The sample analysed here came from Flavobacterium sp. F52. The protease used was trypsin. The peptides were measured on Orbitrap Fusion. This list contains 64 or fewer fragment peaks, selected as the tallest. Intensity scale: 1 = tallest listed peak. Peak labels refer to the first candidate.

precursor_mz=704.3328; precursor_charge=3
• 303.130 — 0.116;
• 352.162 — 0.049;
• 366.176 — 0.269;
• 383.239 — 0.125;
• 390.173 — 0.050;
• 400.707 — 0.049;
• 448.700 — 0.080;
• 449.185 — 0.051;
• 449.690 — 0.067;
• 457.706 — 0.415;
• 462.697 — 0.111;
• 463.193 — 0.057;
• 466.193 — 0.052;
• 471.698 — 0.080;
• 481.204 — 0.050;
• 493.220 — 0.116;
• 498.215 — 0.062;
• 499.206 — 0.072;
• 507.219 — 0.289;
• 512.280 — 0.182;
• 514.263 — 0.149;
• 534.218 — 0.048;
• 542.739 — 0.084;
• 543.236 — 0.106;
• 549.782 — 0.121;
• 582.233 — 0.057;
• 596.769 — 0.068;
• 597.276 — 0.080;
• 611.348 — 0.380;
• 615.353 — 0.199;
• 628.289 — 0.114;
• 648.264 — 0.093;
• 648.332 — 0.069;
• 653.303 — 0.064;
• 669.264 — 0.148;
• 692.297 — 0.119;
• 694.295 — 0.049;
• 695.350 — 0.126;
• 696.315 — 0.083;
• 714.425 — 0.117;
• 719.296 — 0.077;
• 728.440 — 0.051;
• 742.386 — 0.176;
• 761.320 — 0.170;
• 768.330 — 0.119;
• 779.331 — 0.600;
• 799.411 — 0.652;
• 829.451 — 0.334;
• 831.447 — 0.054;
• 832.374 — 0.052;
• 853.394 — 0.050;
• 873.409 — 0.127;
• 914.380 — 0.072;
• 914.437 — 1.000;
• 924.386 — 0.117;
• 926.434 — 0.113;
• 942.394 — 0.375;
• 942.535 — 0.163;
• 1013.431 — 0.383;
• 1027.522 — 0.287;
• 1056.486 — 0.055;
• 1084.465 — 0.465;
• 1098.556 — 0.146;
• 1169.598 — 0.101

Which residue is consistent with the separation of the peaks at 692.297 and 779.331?
Gap: 87.034 | Match: serine (S) | Residue mass: 87.032

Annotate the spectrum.
366.176 [b3], 383.239 [y3], 390.173 [b7(2+)], 462.697 [b8-H2O(2+)], 471.698 [b8(2+)], 498.215 [b9-H2O(2+)], 507.219 [b9(2+)], 512.280 [y4], 514.263 [y9(2+)], 534.218 [b10-NH3(2+)], 542.739 [b10(2+)], 543.236 [b10(2+) 13C], 549.782 [y10(2+)], 611.348 [y5], 648.264 [int PDNSYA], 692.297 [b6], 742.386 [y6], 761.320 [b7-H2O], 779.331 [b7], 799.411 [y7], 873.409 [y16(2+)], 914.437 [y8], 924.386 [b8-H2O], 942.394 [b8], 1013.431 [b9], 1027.522 [y9], 1084.465 [b10], 1098.556 [y10], 1169.598 [y11]

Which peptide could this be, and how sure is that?
#1 VEHPDNSYAALDGMVEHVK	confident

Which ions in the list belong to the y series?
y3, y4, y5, y6, y7, y8, y9, y10, y11 and y16.

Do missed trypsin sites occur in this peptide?
None present.

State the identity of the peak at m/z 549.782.
Ion: y10(2+). m/z: 549.782. Corresponds to the last 10 residues (ALDGMVEHVK), charge 2+.